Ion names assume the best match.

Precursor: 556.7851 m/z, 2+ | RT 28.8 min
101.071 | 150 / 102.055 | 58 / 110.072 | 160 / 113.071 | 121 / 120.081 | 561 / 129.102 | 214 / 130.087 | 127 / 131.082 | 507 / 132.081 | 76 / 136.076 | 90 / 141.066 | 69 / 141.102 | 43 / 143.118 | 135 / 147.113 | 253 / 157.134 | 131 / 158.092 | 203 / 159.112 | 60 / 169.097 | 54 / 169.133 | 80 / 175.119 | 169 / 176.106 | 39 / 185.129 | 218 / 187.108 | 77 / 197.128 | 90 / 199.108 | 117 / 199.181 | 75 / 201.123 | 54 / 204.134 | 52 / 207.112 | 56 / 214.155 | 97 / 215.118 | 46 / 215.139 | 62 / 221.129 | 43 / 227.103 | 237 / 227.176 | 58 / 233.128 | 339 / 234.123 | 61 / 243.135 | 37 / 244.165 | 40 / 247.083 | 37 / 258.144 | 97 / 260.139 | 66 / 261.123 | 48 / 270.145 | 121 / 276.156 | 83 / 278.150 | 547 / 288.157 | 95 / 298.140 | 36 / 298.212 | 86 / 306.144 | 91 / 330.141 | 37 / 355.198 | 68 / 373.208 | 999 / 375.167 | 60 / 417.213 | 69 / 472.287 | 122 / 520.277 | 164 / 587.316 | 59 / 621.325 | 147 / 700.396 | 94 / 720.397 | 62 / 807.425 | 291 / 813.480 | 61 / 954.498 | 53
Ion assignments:
m/z 373.208: y3
m/z 120.081: immonium F
m/z 278.150: a2
m/z 131.082: a1
m/z 807.425: y7
m/z 147.113: y1
m/z 227.103: int PE
m/z 129.102: y1-H2O
m/z 520.277: y4
m/z 621.325: y5
m/z 130.087: y1-NH3
m/z 270.145: int SVT-H2O
m/z 199.108: int PE-CO
m/z 258.144: y2-H2O
m/z 288.157: int SVT
m/z 306.144: b2
m/z 276.156: y2
m/z 187.108: int SV
m/z 355.198: y3-H2O
m/z 720.397: y6
m/z 375.167: b3-H2O
m/z 159.112: int SV-CO
m/z 102.055: immonium E
m/z 201.123: int VT
m/z 169.097: int SV-H2O
m/z 954.498: y8
Candidates, best first:
* (+57.02)-TFSVTFPEK | 85%
Molecular formula: C52H77N11O16; Theoretical neutral mass: 1111.5550 Da; Precursor error: +0.6 ppm; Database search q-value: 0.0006; Protein match: Trigger factor (tig, A0AA91DD60); Observed mass: 1111.556 Da; Order not fixed by the main ion series: none

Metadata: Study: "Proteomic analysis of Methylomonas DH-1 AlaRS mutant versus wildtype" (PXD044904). organism=Methylomonas sp. Sample conditions: strain: DH-1; material: cells; medium: nitrate mineral salts medium with 20% methane. Peptides were generated by digestion with trypsin. Note that the data were acquired on Q Exactive Plus with HCD fragmentation.